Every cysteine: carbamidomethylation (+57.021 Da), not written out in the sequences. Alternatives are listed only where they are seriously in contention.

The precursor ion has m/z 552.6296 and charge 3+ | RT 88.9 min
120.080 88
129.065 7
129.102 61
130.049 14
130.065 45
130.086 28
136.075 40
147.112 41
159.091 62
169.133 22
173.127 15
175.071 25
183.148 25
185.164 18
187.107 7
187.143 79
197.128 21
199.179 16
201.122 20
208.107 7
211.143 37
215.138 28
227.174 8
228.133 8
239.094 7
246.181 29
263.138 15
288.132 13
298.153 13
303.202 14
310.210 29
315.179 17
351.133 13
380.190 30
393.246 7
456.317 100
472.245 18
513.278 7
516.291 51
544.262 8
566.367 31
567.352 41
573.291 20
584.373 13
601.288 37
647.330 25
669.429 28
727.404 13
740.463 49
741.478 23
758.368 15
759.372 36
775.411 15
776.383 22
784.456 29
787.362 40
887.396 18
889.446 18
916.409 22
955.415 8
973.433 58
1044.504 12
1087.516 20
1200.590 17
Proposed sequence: DSIREWEGVQPLVK (0.99)
Formula: C74H118N20O23
Share of listed intensity explained: 42%
Backbone bonds with an ion: 10 of 13
Measured neutral mass: 1654.867 Da
Ion assignments: 129.102: y1-H2O, 130.086: y1-NH3, 147.112: y1, 159.091: imm(W), 175.071: a2, 246.181: y2, 310.210: internal PLV, 456.317: y4, 472.245: b4, 567.352: y5-NH3, 584.373: y5, 601.288: b5, 727.404: y12++, 740.463: y7, 759.372: a6, 787.362: b6, 916.409: b7, 955.415: b8-H2O, 973.433: b8

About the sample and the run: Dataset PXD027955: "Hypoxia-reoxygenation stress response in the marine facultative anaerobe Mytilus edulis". Organism: Mytilus edulis. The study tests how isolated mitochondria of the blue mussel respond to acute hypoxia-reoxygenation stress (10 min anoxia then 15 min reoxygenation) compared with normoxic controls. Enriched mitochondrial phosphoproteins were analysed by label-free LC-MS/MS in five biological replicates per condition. Experimental condition: material: digestive gland mitochondria; extract: phosphoprotein enrichment; treatment: hypoxia-reoxygenation (10 min anoxia, 15 min reoxygenation). The digest was prepared with trypsin. Acquisition was done on Q Exactive.